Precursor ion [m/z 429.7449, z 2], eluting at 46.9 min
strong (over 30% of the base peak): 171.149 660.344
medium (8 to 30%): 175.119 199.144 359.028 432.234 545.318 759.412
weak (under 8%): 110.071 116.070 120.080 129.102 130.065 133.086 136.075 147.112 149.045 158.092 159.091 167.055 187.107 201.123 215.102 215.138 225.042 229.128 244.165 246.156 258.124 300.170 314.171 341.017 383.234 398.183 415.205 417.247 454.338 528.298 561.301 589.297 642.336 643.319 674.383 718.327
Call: VVDIWAR [almost certain]
PTMs: none; Chemical formula: C40H63N11O10; Calculated mass: 857.4759 Da; Precursor mass error: -0.8 ppm
Annotated peaks:
660.344 → y5
171.149 → a2
545.318 → y4
759.412 → y6
432.234 → y3
199.144 → b2
175.119 → y1
159.091 → imm W
415.205 → y3-NH3
314.171 → b3
246.156 → y2
643.319 → y5-NH3
229.128 → y2-NH3
158.092 → y1-NH3
258.124 → internal-WA
215.102 → internal-VD
300.170 → internal-IW
642.336 → y5-H2O
187.107 → internal-VD-CO

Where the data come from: The peptides come from proteins digested with trypsin. Fragment spectra were generated by HCD and measured on LTQ Orbitrap.